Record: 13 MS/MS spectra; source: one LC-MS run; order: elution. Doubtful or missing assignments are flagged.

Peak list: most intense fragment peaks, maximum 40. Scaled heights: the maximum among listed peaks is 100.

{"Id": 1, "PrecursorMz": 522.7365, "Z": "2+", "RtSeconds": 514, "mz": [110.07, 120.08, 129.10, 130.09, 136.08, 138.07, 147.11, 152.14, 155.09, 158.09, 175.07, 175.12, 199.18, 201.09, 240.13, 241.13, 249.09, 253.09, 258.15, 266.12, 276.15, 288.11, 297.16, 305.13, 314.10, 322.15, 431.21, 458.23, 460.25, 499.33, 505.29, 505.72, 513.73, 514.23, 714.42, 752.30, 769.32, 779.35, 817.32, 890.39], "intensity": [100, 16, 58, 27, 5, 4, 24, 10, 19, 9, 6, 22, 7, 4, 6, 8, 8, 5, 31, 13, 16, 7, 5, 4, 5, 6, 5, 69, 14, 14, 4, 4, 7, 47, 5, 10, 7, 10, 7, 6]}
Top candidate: HQGTFTD(-h2o)EK, very low, 15%; else HQGT(-h2o)FTDEK, very low, 10%; else HQGTFT(-h2o)DEK, very low, 10%
The peaks do not settle the modification site.
Peaks accounted for under the best match:
* 110.07 = immonium H
* 120.08 = immonium F
* 129.10 = y1-H2O
* 130.09 = y1-NH3
* 147.11 = y1
* 249.09 = b2-NH3
* 258.15 = y2-H2O
* 266.12 = b2
* 276.15 = y2
* 305.13 = b3-H2O
* 513.73 = precursor-H2O++
* 514.23 = precursor-NH3++
* 752.30 = b7-NH3
* 769.32 = b7
* 779.35 = y7
* 890.39 = y8-NH3

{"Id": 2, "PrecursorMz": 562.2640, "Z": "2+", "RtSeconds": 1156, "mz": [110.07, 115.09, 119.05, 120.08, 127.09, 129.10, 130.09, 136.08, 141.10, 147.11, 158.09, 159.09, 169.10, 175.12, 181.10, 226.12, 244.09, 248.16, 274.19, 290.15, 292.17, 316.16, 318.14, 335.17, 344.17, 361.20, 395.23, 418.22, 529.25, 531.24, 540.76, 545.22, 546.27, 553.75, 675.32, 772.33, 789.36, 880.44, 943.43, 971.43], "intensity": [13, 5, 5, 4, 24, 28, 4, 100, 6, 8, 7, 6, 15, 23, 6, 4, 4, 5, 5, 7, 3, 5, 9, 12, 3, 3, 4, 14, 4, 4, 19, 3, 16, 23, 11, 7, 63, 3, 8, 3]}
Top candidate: YK(carb)NEQGWR, medium, 75%; else (carb)-YKNEQGWR, very low, 15%
The peaks do not settle the modification site.
Peaks accounted for under the best match:
* 136.08 = immonium Y
* 158.09 = y1-NH3
* 159.09 = immonium W
* 175.12 = y1
* 318.14 = b2-NH3
* 335.17 = b2
* 344.17 = y2-NH3
* 361.20 = y2
* 418.22 = y3
* 529.25 = y4-NH3
* 546.27 = y4
* 553.75 = precursor-NH3++
* 675.32 = y5
* 772.33 = y6-NH3
* 789.36 = y6
* 943.43 = y7-NH3

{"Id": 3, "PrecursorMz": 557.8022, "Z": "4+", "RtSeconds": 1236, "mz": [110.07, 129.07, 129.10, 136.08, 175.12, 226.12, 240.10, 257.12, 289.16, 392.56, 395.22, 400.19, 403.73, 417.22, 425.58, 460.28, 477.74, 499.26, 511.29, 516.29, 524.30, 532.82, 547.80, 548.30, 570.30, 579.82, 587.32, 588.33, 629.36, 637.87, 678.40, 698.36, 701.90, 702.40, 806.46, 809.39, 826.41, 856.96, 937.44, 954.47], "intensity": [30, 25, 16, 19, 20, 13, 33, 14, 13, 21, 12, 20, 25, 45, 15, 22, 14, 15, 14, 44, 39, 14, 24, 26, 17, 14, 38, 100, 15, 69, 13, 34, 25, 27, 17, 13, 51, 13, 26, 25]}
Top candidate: KRPAPQQIQQVQQQ(-nh3)AVQNR, low, 60%; else KRPAPQQIQQVQQ(-nh3)QAVQNR, very low, 10%
The peaks do not settle the modification site.
Peaks accounted for under the best match:
* 175.12 = y1
* 226.12 = PQ internal
* 240.10 = QQ(-nh3) internal
* 257.12 = QQ internal
* 289.16 = y2
* 392.56 = b10+++
* 395.22 = b7-NH3++
* 400.19 = y3-NH3
* 403.73 = b7++
* 417.22 = y3
* 425.58 = b11+++
* 460.28 = b8++
* 477.74 = y8++
* 499.26 = y4-NH3
* 516.29 = y4
* 524.30 = b9++
* 570.30 = y5-NH3
* 579.82 = b10-NH3++
* 587.32 = y5
* 588.33 = b10++
* 629.36 = b11-NH3++
* 637.87 = b11++
* 678.40 = b6
* 698.36 = y6
* 701.90 = b12++
* 702.40 = b12++ isotope
* 806.46 = b7
* 809.39 = y7-NH3
* 826.41 = y7
* 856.96 = b15++
* 937.44 = y8-NH3
* 954.47 = y8

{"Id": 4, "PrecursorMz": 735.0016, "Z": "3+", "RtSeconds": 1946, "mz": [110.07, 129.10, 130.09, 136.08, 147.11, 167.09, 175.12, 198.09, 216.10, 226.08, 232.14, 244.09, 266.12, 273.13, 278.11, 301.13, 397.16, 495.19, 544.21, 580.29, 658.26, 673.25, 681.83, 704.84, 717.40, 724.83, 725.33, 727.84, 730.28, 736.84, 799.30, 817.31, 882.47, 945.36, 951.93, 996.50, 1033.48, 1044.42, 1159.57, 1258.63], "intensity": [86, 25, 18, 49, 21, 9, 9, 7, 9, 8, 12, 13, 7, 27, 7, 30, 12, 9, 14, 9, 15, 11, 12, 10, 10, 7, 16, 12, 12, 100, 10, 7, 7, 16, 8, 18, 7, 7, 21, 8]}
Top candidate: HYNEEGSQVYNDAH(cam)ILEK, low, 45%; else HYNEEGSQVYNDAHILE(cam)K, very low, 15%; else HYNEEGSQVYND(cam)AHILEK, very low, 10%
The peaks do not settle the modification site.
Peaks accounted for under the best match:
* 110.07 = immonium H
* 129.10 = y1-H2O
* 130.09 = y1-NH3
* 136.08 = immonium Y
* 147.11 = y1
* 198.09 = SQ-H2O internal
* 216.10 = SQ internal
* 226.08 = NE-H2O internal
* 244.09 = NE internal
* 266.12 = AH(cam) internal
* 273.13 = a2
* 278.11 = YN internal
* 301.13 = b2
* 397.16 = b3-H2O
* 495.19 = NDAH(cam) internal
* 544.21 = b4
* 580.29 = y9++
* 673.25 = b5
* 730.28 = b6
* 799.30 = b7-H2O
* 817.31 = b7
* 882.47 = y7
* 945.36 = b8
* 951.93 = y16++
* 996.50 = y8
* 1033.48 = y17++
* 1044.42 = b9
* 1159.57 = y9
* 1258.63 = y10

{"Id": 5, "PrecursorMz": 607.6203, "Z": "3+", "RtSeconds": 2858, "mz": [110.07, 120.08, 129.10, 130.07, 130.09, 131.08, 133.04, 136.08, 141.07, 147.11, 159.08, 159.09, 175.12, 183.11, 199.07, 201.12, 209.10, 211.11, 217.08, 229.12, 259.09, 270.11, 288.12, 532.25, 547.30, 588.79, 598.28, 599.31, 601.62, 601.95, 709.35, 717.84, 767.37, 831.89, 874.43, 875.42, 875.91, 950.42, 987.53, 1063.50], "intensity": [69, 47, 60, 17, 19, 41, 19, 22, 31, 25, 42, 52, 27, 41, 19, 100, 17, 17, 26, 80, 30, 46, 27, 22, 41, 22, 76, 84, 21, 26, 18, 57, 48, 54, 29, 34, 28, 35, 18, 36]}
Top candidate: ASEVEEILD(-h2o)GNDEKYK, very low, 35%; else ASEVEEILDGND(-h2o)EKYK, very low, 35%; else ASEVEEILDGNDE(-h2o)KYK, very low, 15%
The peaks do not settle the modification site.
Peaks accounted for under the best match:
* 129.10 = y1-H2O
* 130.09 = y1-NH3
* 131.08 = a2
* 136.08 = immonium Y
* 141.07 = b2-H2O
* 147.11 = y1
* 159.08 = b2
* 270.11 = b3-H2O
* 288.12 = b3
* 532.25 = y9++
* 588.79 = y10++
* 601.62 = precursor-H2O+++
* 601.95 = precursor-NH3+++
* 717.84 = y12++
* 767.37 = y13++
* 831.89 = y14++
* 950.42 = y8
* 1063.50 = y9

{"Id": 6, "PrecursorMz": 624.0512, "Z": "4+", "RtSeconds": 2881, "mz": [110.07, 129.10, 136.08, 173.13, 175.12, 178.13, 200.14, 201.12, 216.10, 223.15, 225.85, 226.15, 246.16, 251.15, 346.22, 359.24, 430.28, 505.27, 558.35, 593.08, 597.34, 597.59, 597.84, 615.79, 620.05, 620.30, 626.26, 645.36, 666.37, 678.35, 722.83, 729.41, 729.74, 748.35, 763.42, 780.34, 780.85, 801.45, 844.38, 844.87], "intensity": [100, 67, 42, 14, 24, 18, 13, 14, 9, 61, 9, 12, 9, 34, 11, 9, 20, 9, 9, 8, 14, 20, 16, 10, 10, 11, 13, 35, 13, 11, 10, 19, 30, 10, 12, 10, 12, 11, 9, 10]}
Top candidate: HIIENAKQDVDDEYGVSQALAR plus a sodium ion in place of a proton (+21.982 Da), site not determined, fairly high, 90%
Peaks accounted for:
* 110.07 = immonium H
* 136.08 = immonium Y
* 175.12 = y1
* 200.14 = AK internal
* 216.10 = SQ internal
* 223.15 = a2
* 246.16 = y2
* 251.15 = b2
* 346.22 = b3-H2O
* 359.24 = y3
* 430.28 = y4
* 615.79 = y11++
* 645.36 = y6
* 678.35 = b6
* 722.83 = y13++
* 748.35 = y20+++
* 780.34 = y14++
* 801.45 = y8
* 844.38 = y15++

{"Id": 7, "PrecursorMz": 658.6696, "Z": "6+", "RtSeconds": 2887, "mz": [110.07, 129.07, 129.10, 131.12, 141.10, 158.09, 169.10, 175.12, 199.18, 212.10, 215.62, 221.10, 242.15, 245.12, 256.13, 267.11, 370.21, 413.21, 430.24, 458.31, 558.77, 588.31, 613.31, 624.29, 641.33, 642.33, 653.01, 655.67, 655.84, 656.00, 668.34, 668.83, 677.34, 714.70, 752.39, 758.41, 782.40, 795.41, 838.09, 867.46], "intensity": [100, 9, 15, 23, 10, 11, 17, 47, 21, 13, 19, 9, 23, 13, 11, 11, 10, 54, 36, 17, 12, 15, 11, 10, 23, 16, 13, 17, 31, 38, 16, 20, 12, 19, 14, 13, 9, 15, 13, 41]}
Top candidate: LIEHPSSSHQMLSEIRPQAIEQ(-nh3)VQTQTHVASAPASR, very low, 20%; else LIEHPSSSHQMLSEIRPQAIEQVQ(-nh3)TQTHVASAPASR, very low, 10%; else LIEHPSSSHQMLSEIRPQ(-nh3)AIEQVQTQTHVASAPASR, very low, 5%
The peaks do not settle the modification site.
Peaks accounted for under the best match:
* 110.07 = immonium H
* 141.10 = AP-CO internal
* 158.09 = y1-NH3
* 169.10 = AP internal
* 175.12 = y1
* 199.18 = a2
* 215.62 = y4++
* 245.12 = y2-NH3
* 256.13 = SAP internal
* 267.11 = EH internal
* 413.21 = y4-NH3
* 430.24 = y4
* 558.77 = b10++
* 588.31 = y6
* 613.31 = y12++
* 624.29 = b11++
* 641.33 = y7-H2O
* 655.67 = precursor-H2O^6
* 655.84 = precursor-H2O^6 isotope
* 656.00 = precursor-H2O^6 2nd isotope
* 668.34 = y13-H2O++
* 668.83 = y13-NH3++
* 677.34 = y13++
* 714.70 = b19+++
* 752.39 = b20+++
* 758.41 = y8
* 782.40 = y15++
* 795.41 = b21+++

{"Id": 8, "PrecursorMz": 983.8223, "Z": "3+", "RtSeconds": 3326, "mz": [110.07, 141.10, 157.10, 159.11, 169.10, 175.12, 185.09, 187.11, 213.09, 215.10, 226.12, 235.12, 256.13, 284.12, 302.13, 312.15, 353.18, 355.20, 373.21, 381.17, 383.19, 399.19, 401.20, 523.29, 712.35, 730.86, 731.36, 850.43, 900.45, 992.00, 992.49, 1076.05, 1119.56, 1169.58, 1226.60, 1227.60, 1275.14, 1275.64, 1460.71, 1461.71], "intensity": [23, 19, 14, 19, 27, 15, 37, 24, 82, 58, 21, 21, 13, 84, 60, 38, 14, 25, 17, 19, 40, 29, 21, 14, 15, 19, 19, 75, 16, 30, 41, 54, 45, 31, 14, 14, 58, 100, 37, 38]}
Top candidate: VDSVPDVSPAPSPAGIPHGSQT(-h2o)IGNHFQR, very low, 20%; else VDSVPDVSPAPSPAGIPHGS(-h2o)QTIGNHFQR, very low, 15%
The peaks do not settle the modification site.
Peaks accounted for under the best match:
* 110.07 = immonium H
* 141.10 = PA-CO internal
* 157.10 = SP-CO internal
* 169.10 = PA internal
* 175.12 = y1
* 185.09 = SP internal
* 187.11 = a2
* 213.09 = PD internal
* 215.10 = b2
* 226.12 = PAG internal
* 235.12 = PH internal
* 256.13 = SPA internal
* 284.12 = b3-H2O
* 302.13 = b3
* 312.15 = VPD internal
* 353.18 = SPAP internal
* 355.20 = VSPA internal
* 373.21 = a4
* 383.19 = b4-H2O
* 399.19 = DSVP internal
* 401.20 = b4
* 523.29 = PSPAGI internal
* 712.35 = b7
* 730.86 = y13++
* 731.36 = y13++ isotope
* 992.00 = y19++
* 992.49 = y19++ isotope
* 1076.05 = y21++
* 1119.56 = y22++
* 1169.58 = y10
* 1226.60 = y11
* 1227.60 = y11 isotope
* 1275.14 = y25++
* 1275.64 = y25++ isotope
* 1460.71 = y13
* 1461.71 = y13 isotope

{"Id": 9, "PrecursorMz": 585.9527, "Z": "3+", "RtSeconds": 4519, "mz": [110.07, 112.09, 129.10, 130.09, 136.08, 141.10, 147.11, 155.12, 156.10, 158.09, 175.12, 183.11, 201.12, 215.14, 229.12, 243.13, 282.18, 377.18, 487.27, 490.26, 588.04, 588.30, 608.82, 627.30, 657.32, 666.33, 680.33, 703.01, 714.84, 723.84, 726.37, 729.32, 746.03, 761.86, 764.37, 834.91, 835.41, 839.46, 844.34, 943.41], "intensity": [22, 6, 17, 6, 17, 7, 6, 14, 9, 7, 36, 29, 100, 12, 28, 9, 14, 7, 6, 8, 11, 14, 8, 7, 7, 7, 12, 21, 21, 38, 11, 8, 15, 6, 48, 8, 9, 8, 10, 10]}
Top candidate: DIVDD(-h2o)NEVRDLISDR, low, 45%; else DIVD(-h2o)DNEVRDLISDR, low, 40%
The peaks do not settle the modification site.
Peaks accounted for under the best match:
* 112.09 = immonium R-NH3
* 158.09 = y1-NH3
* 175.12 = y1
* 201.12 = a2
* 229.12 = b2
* 377.18 = y3
* 487.27 = y8++
* 490.26 = y4
* 608.82 = y10++
* 657.32 = y11++
* 714.84 = y12++
* 764.37 = y13++

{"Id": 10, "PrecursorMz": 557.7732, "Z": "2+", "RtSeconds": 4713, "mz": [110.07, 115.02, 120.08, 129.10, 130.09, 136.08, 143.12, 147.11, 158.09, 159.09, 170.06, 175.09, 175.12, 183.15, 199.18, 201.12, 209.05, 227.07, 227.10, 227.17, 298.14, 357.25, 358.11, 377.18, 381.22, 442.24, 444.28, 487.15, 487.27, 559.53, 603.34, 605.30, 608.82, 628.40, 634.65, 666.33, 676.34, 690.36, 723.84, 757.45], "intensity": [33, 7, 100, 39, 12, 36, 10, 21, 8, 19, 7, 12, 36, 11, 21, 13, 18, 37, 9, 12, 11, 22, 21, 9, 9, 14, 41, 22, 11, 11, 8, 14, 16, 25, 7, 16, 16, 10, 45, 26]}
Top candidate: EN(-nh3)MEAISPLK, medium, 75%
Peaks accounted for:
* 129.10 = y1-H2O
* 130.09 = y1-NH3
* 147.11 = y1
* 209.05 = b2-H2O
* 227.07 = b2
* 357.25 = y3
* 358.11 = b3
* 444.28 = y4
* 487.15 = b4
* 628.40 = y6
* 757.45 = y7

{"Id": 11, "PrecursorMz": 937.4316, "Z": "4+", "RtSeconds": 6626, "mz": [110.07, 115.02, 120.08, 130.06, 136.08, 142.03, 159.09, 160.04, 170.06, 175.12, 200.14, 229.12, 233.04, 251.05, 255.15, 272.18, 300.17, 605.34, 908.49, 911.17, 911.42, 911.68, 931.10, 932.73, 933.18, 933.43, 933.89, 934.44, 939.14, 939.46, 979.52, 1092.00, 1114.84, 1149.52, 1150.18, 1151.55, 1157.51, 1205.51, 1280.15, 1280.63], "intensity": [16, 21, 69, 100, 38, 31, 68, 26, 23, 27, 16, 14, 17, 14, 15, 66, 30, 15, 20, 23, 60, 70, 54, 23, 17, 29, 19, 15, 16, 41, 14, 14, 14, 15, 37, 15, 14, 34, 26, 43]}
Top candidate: not identified

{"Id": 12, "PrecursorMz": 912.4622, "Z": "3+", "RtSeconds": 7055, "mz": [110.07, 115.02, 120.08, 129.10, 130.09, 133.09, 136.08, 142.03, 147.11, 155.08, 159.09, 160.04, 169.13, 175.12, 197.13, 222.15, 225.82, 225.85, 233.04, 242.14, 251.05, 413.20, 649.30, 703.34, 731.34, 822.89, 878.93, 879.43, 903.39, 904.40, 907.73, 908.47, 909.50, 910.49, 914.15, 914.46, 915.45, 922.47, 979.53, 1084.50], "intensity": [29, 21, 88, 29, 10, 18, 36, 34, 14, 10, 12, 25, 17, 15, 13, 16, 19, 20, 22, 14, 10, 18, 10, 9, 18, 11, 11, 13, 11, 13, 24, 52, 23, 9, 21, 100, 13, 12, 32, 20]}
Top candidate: KD(cam)PSAFFSFPVTDFIAPGYSMIIK, very low, 15%; else K(cam)DPSAFFSFPVTDFIAPGYSMIIK, very low, 15%; else (cam)-KDPSAFFSFPVTDFIAPGYSMIIK, very low, 5%
The peaks do not settle the modification site.
Peaks accounted for under the best match:
* 120.08 = immonium F
* 129.10 = y1-H2O
* 130.09 = y1-NH3
* 136.08 = immonium Y
* 147.11 = y1
* 155.08 = PG internal
* 169.13 = PV-CO internal
* 197.13 = PV internal
* 413.20 = PVTD internal
* 649.30 = PGYSMI internal
* 703.34 = b6
* 878.93 = b15++
* 879.43 = b15++ isotope
* 908.47 = y8
* 914.46 = b16++
* 979.53 = y9
* 1084.50 = b9

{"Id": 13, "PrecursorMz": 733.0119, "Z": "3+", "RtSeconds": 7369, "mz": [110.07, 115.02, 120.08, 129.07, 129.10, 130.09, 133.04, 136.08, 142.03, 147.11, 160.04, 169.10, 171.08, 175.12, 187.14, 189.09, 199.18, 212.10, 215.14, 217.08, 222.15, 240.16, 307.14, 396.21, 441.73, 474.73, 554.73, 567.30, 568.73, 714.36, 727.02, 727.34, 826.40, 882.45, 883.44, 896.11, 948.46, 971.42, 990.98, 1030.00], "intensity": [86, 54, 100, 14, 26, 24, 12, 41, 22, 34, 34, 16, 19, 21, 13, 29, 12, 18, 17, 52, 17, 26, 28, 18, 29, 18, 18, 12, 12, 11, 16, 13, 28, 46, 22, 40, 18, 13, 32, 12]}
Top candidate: unassigned

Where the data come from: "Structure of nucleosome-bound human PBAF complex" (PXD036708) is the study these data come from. Origin (species): Homo sapiens. Structural study of the recombinant 13-subunit human PBAF chromatin remodeling complex bound to an in vitro acetylated nucleosome in the ADP-BeF3 state. Cross-linking mass spectrometry of the PBAF-nucleosome complex supported cryo-EM model building; the three runs are repeat injections of one cross-linked sample. Experimental condition: strain: Expi293F; material: purified recombinant PBAF complex bound to acetylated nucleosome; treatment: DSS cross-linking with ADP-BeF3. enzyme=trypsin. The mass spectrometer used was Q Exactive, with HCD as the fragmentation method.